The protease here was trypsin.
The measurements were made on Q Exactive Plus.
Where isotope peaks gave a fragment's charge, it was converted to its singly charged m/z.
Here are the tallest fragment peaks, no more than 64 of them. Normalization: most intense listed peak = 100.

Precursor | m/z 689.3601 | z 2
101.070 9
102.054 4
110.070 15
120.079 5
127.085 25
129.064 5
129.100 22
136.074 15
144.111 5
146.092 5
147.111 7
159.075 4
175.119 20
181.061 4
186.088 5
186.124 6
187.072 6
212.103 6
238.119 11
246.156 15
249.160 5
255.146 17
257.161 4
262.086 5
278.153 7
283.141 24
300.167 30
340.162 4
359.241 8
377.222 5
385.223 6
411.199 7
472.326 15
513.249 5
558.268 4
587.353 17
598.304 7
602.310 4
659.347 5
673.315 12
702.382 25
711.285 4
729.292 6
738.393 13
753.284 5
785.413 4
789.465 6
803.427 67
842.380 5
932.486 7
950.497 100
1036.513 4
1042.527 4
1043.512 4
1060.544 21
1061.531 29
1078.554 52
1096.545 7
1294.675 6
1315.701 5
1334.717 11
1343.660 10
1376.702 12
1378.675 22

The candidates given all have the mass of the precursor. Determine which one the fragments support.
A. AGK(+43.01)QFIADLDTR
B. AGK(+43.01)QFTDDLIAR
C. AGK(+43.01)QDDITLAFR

B, peptide AGK(+43.01)QFTDDLIAR.

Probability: 85%
Fragment assignments:
* 950.497 = y8
* 803.427 = y7
* 1078.554 = y9
* 300.167 = b3
* 1061.531 = y9-NH3
* 702.382 = y6
* 283.141 = b3-NH3
* 1060.544 = y9-H2O
* 175.119 = y1
* 587.353 = y5
* 246.156 = y2
* 472.326 = y4
* 101.070 = a2
* 359.241 = y3
* 411.199 = b4-NH3
* 932.486 = y8-H2O
* 120.079 = F immonium
* 129.064 = b2
* 602.310 = b11²⁺
* 558.268 = b5-NH3
* 785.413 = y7-H2O